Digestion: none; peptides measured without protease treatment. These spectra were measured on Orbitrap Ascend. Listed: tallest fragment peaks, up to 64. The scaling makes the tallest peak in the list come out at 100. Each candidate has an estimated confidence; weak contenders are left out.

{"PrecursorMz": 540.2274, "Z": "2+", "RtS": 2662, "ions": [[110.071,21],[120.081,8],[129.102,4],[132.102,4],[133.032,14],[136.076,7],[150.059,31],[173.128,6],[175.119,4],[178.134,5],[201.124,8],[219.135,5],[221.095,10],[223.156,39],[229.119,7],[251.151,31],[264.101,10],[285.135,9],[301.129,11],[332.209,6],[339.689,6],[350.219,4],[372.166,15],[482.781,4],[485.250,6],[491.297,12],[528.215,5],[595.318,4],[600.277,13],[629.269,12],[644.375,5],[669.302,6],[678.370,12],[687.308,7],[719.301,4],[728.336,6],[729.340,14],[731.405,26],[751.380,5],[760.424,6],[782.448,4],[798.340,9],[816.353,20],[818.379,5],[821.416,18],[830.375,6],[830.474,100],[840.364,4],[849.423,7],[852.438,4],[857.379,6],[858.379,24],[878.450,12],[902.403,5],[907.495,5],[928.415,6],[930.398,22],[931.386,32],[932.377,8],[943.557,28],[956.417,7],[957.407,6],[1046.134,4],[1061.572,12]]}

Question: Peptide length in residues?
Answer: Its length is 9 residues.

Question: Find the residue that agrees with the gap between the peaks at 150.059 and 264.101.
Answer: Measured gap 114.042 versus residue mass 114.043: a match to asparagine (N).

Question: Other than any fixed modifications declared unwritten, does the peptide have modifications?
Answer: Negative.

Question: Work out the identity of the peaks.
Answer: 110.071 = imm H, 136.076 = imm Y, 150.059 = y1+, 264.101 = y2+, 301.129 = b2+, 372.166 = b3+, 485.250 = b4+, 600.277 = b5+, 669.302 = b6-H2O+, 687.308 = b6+, 798.340 = b7-H2O+, 816.353 = b7+, 902.403 = a8+, 930.398 = b8+

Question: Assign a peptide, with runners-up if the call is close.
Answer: {"YHALDSENM": 0.99}
Probably co-isolated: HIVSIEVQR, charge 2, m/z 540.81; its peaks: 175.119 = y1+, 251.151 = b2+, 350.219 = b3+, 644.375 = y5+, 731.405 = y6+, 830.474 = y7+, 943.557 = y8+